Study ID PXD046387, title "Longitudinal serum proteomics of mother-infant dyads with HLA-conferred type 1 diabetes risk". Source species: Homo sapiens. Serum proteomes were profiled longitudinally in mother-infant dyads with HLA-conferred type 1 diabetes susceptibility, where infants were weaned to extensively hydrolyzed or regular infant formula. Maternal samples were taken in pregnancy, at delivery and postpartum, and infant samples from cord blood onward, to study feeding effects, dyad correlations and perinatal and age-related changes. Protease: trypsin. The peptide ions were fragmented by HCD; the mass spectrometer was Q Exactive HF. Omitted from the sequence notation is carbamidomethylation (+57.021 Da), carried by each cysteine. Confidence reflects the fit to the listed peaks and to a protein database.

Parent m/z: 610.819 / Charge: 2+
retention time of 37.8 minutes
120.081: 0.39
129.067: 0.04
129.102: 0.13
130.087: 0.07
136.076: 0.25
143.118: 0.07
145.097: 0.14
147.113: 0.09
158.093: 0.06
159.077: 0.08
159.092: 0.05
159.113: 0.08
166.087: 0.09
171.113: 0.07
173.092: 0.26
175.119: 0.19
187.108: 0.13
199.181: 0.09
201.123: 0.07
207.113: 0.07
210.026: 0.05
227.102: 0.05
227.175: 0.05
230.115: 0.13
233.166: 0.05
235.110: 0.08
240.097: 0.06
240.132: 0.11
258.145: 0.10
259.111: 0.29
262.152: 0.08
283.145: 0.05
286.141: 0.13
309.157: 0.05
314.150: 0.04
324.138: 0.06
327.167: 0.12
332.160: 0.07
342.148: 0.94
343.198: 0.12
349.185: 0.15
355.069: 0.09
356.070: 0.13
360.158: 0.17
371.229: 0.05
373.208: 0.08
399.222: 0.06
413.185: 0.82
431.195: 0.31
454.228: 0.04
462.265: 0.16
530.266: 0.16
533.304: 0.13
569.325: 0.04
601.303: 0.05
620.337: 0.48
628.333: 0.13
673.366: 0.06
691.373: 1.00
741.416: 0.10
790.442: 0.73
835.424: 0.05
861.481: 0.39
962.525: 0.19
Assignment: [Formyl]-MVTAVASALSSR (90%)
PTMs: formylation on the N-terminus
Elemental formula: C50H89N15O18S
Calculated monoisotopic mass: 1219.6231 Da
Backbone bonds with an ion: 10 of 11
From protein: Hemoglobin subunit gamma-1 (HBG1, P69891)
Taxon: Homo sapiens
Precursor neutral mass: 1219.623 Da
Matched peaks:
- 143.118: internal-AV-CO
- 145.097: internal-TA-CO
- 158.093: y1-NH3
- 159.077: internal-AS
- 171.113: internal-AV
- 173.092: internal-TA
- 175.119: y1
- 201.123: internal-VT
- 230.115: internal-ASA
- 240.132: internal-VAS-H2O
- 258.145: internal-VAS
- 259.111: b2
- 262.152: y2
- 332.160: a3
- 342.148: b3-H2O
- 343.198: internal-TAVA
- 349.185: y3
- 360.158: b3
- 371.229: internal-VTAV
- 413.185: b4-H2O
- 431.195: b4
- 462.265: y4
- 530.266: b5
- 533.304: y5
- 601.303: b6
- 620.337: y6
- 673.366: y7-H2O
- 691.373: y7
- 790.442: y8
- 861.481: y9
- 962.525: y10